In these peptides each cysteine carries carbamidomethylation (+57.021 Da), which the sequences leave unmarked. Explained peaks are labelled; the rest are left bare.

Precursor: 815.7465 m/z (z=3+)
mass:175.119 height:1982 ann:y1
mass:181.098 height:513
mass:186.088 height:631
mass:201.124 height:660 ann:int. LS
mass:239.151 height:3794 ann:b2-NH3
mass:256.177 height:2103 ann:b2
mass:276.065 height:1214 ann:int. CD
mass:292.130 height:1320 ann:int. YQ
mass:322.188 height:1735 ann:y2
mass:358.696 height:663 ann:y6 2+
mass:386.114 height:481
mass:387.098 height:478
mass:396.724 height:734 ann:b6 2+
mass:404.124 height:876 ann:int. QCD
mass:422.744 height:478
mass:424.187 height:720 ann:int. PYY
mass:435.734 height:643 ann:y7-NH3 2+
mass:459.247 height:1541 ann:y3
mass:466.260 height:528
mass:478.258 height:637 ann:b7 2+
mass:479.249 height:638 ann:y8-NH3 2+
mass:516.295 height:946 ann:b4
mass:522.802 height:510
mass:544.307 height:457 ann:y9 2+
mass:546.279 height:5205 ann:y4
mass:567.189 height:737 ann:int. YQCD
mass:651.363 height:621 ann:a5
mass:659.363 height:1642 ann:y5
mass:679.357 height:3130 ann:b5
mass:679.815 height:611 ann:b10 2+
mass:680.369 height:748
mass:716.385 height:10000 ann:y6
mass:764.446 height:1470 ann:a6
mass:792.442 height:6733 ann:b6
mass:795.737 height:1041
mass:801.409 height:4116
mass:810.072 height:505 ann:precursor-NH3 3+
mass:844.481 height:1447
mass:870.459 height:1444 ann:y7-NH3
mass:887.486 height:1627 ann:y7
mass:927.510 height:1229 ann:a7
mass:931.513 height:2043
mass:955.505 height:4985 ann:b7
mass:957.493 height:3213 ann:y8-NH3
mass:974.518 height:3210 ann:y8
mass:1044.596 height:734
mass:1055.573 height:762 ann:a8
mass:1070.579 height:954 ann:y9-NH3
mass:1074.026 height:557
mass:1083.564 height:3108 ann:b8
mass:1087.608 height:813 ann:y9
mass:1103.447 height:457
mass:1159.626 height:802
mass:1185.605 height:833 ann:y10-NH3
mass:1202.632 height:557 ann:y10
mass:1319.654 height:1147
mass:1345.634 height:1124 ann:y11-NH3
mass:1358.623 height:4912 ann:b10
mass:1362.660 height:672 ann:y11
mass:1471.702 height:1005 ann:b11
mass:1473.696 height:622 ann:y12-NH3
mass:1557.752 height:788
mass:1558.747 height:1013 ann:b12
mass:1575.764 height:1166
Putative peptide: VRPYYLYQCDLSK[Carbamyl]GISHFR
Conf.: 90%
Mods: carbamylation on K13; Elemental formula: C111H165N31O30S; Calculated monoisotopic mass: 2444.2059 Da; Precursor error: +4.8 ppm; Share of listed intensity explained: 82%; Cleavages seen: 16 of 18; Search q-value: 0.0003; Protein match: L-lysine 2,3-aminomutase (ablA, Q6LYX4); Organism: Methanococcus maripaludis; Observed mass: 2444.218 Da; Residues whose order the peaks leave open: V1-R2, P3-Y4

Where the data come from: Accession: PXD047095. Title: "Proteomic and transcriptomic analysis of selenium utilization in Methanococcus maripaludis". Sample species: Methanococcus maripaludis. Proteins were digested with trypsin. Instrument: Q Exactive (fragmentation by HCD).